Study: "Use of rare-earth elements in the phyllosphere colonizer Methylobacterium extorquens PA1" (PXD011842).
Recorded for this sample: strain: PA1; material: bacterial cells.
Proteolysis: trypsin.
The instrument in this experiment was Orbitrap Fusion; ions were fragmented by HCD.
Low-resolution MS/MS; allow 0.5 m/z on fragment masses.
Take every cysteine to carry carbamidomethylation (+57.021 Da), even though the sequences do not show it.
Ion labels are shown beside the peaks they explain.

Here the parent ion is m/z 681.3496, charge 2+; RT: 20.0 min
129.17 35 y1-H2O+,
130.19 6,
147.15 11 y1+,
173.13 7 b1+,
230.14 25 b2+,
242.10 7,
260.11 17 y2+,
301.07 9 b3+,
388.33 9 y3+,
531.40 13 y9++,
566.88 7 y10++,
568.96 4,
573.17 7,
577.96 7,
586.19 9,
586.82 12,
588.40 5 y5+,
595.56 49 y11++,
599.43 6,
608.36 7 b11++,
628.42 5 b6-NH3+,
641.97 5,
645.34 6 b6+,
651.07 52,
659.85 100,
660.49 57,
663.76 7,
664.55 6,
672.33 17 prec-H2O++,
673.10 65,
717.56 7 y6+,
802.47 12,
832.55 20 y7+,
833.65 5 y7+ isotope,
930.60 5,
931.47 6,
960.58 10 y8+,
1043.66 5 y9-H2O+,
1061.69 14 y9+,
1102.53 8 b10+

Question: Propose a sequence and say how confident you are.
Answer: [+43.0058]-EGATKDEAEKLK (85%)

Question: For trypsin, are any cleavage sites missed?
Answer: Yes, 2; the enzyme did not cut after K5 and K10.

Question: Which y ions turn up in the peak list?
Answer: y1, y2, y3, y5, y6, y7, y8, y9, y10 and y11.

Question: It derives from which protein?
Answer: Large ribosomal subunit protein bL12 (rplL, A9W8N7), residues 101 to 112.